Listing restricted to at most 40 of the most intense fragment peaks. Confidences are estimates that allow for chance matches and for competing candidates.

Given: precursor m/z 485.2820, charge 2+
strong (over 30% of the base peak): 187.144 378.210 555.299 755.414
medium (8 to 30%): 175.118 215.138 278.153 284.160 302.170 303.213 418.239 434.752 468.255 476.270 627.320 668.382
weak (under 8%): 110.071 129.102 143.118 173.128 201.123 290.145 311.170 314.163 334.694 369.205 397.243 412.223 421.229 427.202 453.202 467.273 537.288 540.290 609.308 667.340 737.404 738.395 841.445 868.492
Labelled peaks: {"y2 +RK": 303.213, "y3 +D": 418.239, "y4 +H": 555.299, "y4^2+": 278.153, "y5 +L": 668.382, "y5^2+": 334.694, "y6 +S": 755.414, "y6^2+": 378.210, "y7 +L": 868.492, "y7^2+": 434.752, "b2 +TL": 215.138, "b3 +S": 302.170, "b6 +LHD": 667.340, "b7^2+ +R": 412.223, "y1-H2O": 129.102, "y4-H2O": 537.288, "y6-H2O": 737.404, "y6-H2O^2+": 369.205, "b3-H2O": 284.160, "b4-H2O": 397.243, "a2": 187.144, "precursor-H2O^2+": 476.270, "internal LS-CO": 173.128, "internal LS": 201.123, "imm(H)": 110.071}
Call: TLSLHDRK [0.90]
Modified residues: none
Formula: C41H72N14O13
Mass error: +9.4 ppm
Share of listed intensity explained: 81%
Source protein: WD repeat-containing protein 20 (WDR20, Q8TBZ3)
Protein positions: 463-470
Protein's organism: Homo sapiens
Residues the ladder does not order: none

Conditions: Sample origin: Homo sapiens. Acquired with HCD fragmentation.